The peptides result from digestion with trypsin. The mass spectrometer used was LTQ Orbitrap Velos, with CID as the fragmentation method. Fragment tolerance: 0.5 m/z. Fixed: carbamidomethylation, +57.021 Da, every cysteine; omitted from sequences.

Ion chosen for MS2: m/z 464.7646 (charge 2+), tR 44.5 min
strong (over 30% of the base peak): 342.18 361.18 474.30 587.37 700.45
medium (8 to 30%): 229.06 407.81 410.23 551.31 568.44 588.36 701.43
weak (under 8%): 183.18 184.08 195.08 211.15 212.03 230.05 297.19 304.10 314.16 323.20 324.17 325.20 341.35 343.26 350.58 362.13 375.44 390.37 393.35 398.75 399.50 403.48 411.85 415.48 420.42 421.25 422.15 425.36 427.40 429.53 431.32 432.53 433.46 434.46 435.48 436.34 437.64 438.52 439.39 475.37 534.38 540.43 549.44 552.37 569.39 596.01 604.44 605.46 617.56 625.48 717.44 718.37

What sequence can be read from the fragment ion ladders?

The precursor ion (m/z 464.7646, charge 2+) has a neutral mass of 927.515 Da.

The y series goes from the C-terminus, and its starting value is water plus a proton (19.018):
y2 304.10: +285.08 = a gap that may be E + R, or V + W (this step gives no order)
y3 361.18: +57.08 = G
y4 474.30: +113.12 = L/I
y5 587.37: +113.07 = L/I
y6 700.45: +113.08 = L/I
Mass difference, last y ion to MH+: 228.07 = a gap that may be D + L/I, or E + V, or M + P, or N + N (this step gives no order)

b series, read from the N-terminus, starting from a proton (1.007):
b2 229.06: +228.05 = a gap that may be D + L/I, or E + V, or M + P, or N + N (this step gives no order)
b3 342.18: +113.12 = L/I
b5 568.44: +226.26 = a gap that may be E + P, or L/I + L/I (this step gives no order)
Last b -> MH+ - H2O (whole peptide): 342.07 = a gap that may be R + W (this step gives no order)

So far the sequence reads [gap 228.05]LLLG[gap 285.08], with masses in place of the unread parts. L = Leu or Ile.

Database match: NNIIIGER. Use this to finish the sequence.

228.05 Da is NN, whose residues add up to 228.086.
285.08 Da is ER, whose residues add up to 285.144.
Its calculated mass is 927.514 Da, and the precursor gives 927.515.

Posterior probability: 99%
Annotation:
304.10	y2
361.18	y3
474.30	y4
587.37	y5
700.45	y6
407.81	y7^2+
229.06	b2
342.18	b3
568.44	b5
212.03	b2-NH3
325.20	b3-NH3
551.31	b5-NH3
314.16	a3
362.13	y3 iso1
475.37	y4 iso1
552.37	b5-NH3 iso1
588.36	y5 iso1
701.43	y6 iso1